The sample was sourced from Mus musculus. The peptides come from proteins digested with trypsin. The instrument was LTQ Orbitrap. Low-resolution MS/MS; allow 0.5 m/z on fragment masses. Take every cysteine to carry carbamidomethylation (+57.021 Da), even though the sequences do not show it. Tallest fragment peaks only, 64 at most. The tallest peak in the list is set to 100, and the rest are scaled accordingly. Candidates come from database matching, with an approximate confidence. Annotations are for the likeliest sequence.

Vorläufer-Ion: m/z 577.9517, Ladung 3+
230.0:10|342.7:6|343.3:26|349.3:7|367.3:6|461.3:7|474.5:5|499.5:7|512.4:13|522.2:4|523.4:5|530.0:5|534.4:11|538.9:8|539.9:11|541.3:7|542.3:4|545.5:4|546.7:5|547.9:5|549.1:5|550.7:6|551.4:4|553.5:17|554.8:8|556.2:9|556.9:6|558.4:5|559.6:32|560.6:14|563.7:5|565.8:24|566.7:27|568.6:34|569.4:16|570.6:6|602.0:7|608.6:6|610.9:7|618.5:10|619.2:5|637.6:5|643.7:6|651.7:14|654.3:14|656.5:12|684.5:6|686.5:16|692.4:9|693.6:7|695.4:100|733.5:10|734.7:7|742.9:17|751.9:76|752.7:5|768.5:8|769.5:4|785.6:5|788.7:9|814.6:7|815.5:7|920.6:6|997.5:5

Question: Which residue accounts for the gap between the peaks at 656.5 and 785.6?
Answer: A residue mass of 129.0, that of glutamate (E), matches the observed gap of 129.1.

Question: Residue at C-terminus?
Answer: Arginine (R)

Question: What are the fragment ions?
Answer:
- 349.3: y3
- 512.4: y4
- 656.5: y6
- 785.6: y7
- 539.9: y10²⁺
- 651.7: y12²⁺
- 695.4: y13²⁺
- 751.9: y14²⁺
- 230.0: b2
- 343.3: b3
- 654.3: b6
- 474.5: b9²⁺
- 538.9: b10²⁺
- 610.9: b12²⁺
- 692.4: b13²⁺
- 686.5: y13-H2O²⁺

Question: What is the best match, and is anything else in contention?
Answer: NDISSHPPVEGSYAPR(+6) (confidence 99%)

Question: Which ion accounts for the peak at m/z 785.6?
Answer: m/z 785.6 is identified as y7, representing the last 7 residues (EGSYAPR), charge 1+.

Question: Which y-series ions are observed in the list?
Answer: y3, y4, y6, y7, y10, y12, y13 and y14.

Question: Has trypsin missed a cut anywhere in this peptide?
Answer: No site was missed.